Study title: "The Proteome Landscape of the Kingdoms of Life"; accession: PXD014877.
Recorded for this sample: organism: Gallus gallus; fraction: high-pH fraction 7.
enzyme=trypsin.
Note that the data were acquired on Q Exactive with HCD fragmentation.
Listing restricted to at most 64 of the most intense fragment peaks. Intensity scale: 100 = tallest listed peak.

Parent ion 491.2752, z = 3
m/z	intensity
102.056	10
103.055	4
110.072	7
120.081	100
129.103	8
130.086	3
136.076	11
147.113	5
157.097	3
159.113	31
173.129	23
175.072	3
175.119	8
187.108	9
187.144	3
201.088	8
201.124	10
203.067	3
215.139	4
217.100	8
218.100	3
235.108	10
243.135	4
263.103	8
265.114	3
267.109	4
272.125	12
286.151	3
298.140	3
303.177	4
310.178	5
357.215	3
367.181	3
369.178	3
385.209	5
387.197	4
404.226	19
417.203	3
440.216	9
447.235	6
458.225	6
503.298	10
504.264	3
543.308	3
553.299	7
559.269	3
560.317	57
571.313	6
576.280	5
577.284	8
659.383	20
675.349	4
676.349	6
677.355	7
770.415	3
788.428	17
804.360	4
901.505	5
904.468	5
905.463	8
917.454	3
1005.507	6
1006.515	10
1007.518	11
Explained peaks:
102.056	E immonium
159.113	a2+
175.119	y1+
187.108	b2+
272.125	internal AEA
286.151	y2-NH3+
303.177	y2+
357.215	internal VGVT
369.178	b4-H2O+
385.209	internal AEAL
387.197	y3-NH3+
404.226	y3+
440.216	b5-H2O+
458.225	b5+
503.298	y4+
553.299	b6-H2O+
560.317	y5+
571.313	b6+
659.383	y6+
770.415	y7-H2O+
788.428	y7+
901.505	y8+
Sequences that fit:
1. SVAEALLEVGVTQR | 99%
Modified residues: none | Molecular formula: C63H110N18O22 | Calculated mass: 1470.8042 Da | Intensity explained: 43% | Source protein: Prenylcysteine oxidase 1 like (PCYOX1L, A0A8V0YEK9) | Order taken from the database: S1-V2, A3-A5